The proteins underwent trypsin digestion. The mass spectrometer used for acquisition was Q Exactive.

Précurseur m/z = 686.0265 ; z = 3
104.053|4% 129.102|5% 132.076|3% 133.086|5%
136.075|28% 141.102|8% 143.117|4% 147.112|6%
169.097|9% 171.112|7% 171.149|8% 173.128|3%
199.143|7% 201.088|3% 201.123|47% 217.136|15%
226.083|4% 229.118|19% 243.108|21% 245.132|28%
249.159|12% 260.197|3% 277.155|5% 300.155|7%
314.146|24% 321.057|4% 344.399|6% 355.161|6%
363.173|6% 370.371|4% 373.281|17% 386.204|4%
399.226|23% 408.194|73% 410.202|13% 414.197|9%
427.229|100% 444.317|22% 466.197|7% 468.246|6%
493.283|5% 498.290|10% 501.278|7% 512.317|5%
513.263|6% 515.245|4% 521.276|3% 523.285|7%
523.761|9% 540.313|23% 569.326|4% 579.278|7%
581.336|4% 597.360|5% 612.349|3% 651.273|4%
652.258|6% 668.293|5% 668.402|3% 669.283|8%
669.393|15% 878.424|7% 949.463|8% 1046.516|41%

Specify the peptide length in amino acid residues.
Number of residues: 20.

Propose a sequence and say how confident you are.
DIAVVVAENVPAADILSECK - 0.99

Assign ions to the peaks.
147.112: y1; 466.197: y4; 579.278: y5; 878.424: y8; 949.463: y9; 1046.516: y10; 523.761: y10(2+); 229.118: b2; 300.155: b3; 399.226: b4; 498.290: b5; 597.360: b6; 668.402: b7; 129.102: y1-18; 515.245: y10-17(2+); 201.123: a2; 355.161: internal PAAD; 414.197: internal VAEN; 468.246: internal PAADI